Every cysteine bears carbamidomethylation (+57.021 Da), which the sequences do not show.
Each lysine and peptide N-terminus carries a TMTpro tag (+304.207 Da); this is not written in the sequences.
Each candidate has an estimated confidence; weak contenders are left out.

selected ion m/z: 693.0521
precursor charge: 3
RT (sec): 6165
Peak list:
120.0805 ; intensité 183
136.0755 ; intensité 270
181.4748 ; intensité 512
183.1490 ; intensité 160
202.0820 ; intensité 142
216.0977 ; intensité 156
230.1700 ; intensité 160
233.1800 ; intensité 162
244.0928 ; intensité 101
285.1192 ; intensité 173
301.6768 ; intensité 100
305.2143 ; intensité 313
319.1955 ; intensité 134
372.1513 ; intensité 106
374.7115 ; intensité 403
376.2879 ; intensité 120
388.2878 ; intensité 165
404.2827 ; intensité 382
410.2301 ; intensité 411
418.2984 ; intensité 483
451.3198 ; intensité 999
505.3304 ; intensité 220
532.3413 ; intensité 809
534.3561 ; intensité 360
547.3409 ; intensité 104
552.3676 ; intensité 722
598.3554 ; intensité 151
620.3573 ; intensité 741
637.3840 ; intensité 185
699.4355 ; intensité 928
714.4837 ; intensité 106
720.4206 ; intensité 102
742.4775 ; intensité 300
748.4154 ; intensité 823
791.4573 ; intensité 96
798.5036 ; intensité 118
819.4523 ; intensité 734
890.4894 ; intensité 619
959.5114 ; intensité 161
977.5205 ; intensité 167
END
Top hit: LSDQAASTNSVFTK [almost certain, 99%]
Precursor mass error: -0.2 ppm; From protein: Tax1-binding protein 1 homolog (Tax1bp1, Q3UKC1); Measured neutral mass: 2076.134 Da
Explained peaks: 120.0805: imm(F); 202.0820: internal NS; 216.0977: internal TN; 244.0928: internal DQ; 305.2143: cleaved tag; 418.2984: b1; 451.3198: y1; 505.3304: b2; 534.3561: y2-H2O; 552.3676: y2; 620.3573: b3; 699.4355: y3; 720.4206: a4; 748.4154: b4; 791.4573: a5; 798.5036: y4; 819.4523: b5; 890.4894: b6; 959.5114: b7-H2O; 977.5205: b7

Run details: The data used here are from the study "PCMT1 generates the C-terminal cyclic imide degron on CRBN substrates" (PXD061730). Species in the dataset: Homo sapiens and Mus musculus. Sample conditions: run type: fraction series; material: hippocampus; tmt channels: wild type and Crbn knockout mice (4 each); fraction: 14. Protein cleavage by trypsin. Mass spectrometer Orbitrap Eclipse, fragmentation HCD.